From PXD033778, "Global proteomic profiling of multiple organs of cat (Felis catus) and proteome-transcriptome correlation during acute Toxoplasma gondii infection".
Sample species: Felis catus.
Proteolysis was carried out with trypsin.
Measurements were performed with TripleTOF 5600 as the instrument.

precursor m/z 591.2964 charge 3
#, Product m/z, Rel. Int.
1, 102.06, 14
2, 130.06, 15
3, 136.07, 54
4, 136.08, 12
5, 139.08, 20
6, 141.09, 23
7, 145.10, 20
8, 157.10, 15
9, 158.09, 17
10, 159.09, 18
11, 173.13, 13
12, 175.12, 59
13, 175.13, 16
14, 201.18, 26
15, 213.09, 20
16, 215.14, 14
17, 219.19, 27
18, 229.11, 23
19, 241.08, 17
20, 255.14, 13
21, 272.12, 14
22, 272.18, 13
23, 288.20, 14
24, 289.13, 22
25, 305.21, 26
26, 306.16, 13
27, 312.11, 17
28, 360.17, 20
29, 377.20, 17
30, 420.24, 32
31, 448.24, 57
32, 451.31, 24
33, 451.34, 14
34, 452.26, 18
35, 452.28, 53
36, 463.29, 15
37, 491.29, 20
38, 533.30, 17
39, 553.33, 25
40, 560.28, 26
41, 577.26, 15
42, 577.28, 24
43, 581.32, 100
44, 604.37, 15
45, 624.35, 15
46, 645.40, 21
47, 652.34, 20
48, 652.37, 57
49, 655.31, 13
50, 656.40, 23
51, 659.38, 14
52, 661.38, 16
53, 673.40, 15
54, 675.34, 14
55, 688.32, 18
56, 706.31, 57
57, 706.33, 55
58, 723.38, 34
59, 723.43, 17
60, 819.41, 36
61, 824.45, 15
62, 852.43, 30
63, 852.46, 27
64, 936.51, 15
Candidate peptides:
1) [iTRAQ8plex]-FEAAETLEEAAMR [very strong]
Modifications: an iTRAQ 8-plex tag on the N-terminus
Monoisotopic mass: 1770.8765 Da
Error: -5.1 ppm
Explained intensity: 41%
Protein: Kinesin light chain (KLC1, A0ABI7XD72)
Measured neutral mass: 1770.867 Da
Order not fixed by the main ion series: A4-E5
Labelled peaks:
175.12 y1
306.16 y2
377.20 y3
448.24 y4
577.28 y5
706.31 y6
819.41 y7
452.28 b1
581.32 b2
652.37 b3
852.43 b5
158.09 y1-NH3
289.13 y2-NH3
360.17 y3-NH3
688.32 y6-H2O
553.33 a2
824.45 a5
272.12 int EAA